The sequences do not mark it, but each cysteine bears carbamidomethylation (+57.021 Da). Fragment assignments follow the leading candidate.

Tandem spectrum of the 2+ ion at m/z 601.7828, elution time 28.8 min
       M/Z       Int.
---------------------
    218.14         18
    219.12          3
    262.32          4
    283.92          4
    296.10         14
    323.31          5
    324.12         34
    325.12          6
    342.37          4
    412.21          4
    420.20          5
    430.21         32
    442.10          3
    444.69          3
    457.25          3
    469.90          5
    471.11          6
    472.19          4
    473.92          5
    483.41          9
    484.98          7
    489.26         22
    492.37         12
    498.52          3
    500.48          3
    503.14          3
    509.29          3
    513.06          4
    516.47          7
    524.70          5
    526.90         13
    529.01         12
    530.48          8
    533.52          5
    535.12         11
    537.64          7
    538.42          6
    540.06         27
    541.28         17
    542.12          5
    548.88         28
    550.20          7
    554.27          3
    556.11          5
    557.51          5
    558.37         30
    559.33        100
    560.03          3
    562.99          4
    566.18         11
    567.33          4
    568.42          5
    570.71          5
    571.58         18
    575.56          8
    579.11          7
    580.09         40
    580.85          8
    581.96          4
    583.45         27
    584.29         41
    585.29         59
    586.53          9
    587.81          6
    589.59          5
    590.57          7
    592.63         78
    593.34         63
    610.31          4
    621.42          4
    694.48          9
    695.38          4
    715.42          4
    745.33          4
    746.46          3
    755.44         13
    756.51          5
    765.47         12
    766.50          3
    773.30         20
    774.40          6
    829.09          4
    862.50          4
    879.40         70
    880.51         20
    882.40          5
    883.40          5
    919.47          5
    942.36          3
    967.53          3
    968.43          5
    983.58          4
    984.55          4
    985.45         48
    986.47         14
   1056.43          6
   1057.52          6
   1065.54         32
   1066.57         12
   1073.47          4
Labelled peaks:
218.14: y2
296.10: a2
324.12: b2
412.21: y4-H2O
420.20: b3-H2O
430.21: y4
509.29: b4
529.01: b9^2
592.63: parent-H2O^2
610.31: b5
694.48: y6
695.38: y6 iso1
765.47: y7
766.50: y7 iso1
773.30: b6
774.40: b6 iso1
879.40: y8
880.51: y8 iso1
968.43: b8-NH3
985.45: b8
986.47: b8 iso1
1056.43: b9
1065.54: y9
1066.57: y9 iso1
Rank 1: HWNATYPDAK
Confidence in the match: high
Alternatives: none in contention
PTMs: none
Precursor error: -0.5 ppm
Intensity explained: 36%
Bonds covered: 8 of 9
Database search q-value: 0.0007
From protein: Uncharacterized protein YusU (yusU, O32187)
Organism: Bacillus subtilis
Precursor neutral mass: 1201.551 Da

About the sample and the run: The sample analysed here came from Bacillus subtilis subsp. subtilis str. 168. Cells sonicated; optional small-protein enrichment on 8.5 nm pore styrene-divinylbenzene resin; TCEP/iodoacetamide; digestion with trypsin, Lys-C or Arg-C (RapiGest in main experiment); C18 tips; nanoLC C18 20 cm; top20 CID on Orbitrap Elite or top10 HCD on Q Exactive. Recorded for this sample: strain: 168 trp+; material: cells; extract: Lys-C digest; method: LTQ Orbitrap Elite, CID. Proteolytic enzyme: trypsin. Fragmentation technique: CID. MS2 resolution: low (0.5 m/z tolerance).